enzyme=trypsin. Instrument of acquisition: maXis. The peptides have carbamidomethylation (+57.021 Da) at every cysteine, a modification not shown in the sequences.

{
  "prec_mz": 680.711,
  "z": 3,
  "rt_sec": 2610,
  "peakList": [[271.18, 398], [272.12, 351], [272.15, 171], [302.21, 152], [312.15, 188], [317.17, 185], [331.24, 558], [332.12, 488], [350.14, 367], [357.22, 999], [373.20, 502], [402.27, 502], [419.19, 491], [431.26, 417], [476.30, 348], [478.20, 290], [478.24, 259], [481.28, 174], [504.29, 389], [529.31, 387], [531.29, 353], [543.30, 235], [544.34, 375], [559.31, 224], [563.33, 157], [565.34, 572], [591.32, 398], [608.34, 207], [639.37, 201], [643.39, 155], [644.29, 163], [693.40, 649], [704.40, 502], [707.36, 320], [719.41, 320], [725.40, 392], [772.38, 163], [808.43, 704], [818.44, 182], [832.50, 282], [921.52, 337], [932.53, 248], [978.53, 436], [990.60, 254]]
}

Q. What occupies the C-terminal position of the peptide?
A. Lysine, written K.

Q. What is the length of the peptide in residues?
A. 18 residues long.

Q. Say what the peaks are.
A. b3 = 357.22; y7 = 808.43; y6 = 693.40; y5 = 565.34; y3 = 331.24; y4 = 402.27; b6 = 704.40; y9 = 978.53; b5 = 591.32; y13^2+ = 725.40; b4 = 504.29; int DFS = 350.14; y10-H2O^2+ = 531.29; y8 = 921.52; int DQYA = 478.20; b7 = 832.50; int KDFS = 478.24; b11-NH3^2+ = 608.34; b8^2+ = 481.28

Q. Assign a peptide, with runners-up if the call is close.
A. LKDFSLKETGLDQYAIAK
Estimated probability: 99%

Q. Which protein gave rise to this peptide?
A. CCT-theta (F2DUH3), residues 446 to 463 (not unique: other genes encoding it, 1).

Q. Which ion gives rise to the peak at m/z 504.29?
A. For m/z 504.29, the assignment is b4: the first 4 residues (LKDF), charge 1+.

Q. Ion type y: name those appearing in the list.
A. y3, y4, y5, y6, y7, y8, y9 and y13.